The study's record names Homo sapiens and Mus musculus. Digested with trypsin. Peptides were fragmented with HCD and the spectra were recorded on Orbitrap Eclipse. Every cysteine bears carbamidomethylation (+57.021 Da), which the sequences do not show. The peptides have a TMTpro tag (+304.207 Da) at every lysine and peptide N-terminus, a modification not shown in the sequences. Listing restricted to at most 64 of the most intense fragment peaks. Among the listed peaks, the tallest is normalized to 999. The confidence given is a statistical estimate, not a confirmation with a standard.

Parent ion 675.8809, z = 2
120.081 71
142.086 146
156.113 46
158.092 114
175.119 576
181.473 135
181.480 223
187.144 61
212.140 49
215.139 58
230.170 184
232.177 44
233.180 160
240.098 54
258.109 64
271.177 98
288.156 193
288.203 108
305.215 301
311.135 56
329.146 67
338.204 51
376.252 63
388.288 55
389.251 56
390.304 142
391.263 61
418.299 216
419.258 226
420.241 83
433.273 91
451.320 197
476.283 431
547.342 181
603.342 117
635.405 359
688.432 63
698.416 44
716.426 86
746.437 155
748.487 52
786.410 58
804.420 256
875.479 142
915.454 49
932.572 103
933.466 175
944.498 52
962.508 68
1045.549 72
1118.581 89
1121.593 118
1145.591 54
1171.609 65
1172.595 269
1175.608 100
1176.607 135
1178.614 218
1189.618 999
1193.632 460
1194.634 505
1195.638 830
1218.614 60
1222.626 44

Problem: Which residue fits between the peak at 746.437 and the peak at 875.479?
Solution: Gap of 129.042 observed, consistent with residue mass 129.043 for glutamate (E).

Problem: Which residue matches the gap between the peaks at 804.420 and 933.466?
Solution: For a gap of 129.046, the match is glutamate (E), with residue mass 129.043.

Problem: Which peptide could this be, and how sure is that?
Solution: {"LEQAESTIR": 0.99}

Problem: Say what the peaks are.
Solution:
mz,ion
175.12,y1
476.28,y4
305.22,tag ion
804.42,y7
418.30,b1
547.34,b2
933.47,y8
746.44,b4
390.30,a1
875.48,b5
158.09,y1-NH3
288.20,y2
271.18,y2-NH3
1045.55,b7-H2O
962.51,b6
329.15,internal-EQA
786.41,y7-H2O
311.14,internal-EQA-H2O
389.25,y3
944.50,b6-H2O
915.45,y8-H2O
Looks chimeric with: NPSLPSK, 2+, precursor 675.92. Ions: y1 451.32, b3 603.34, y3 635.41, b4 716.43, y4 748.49, y6 932.57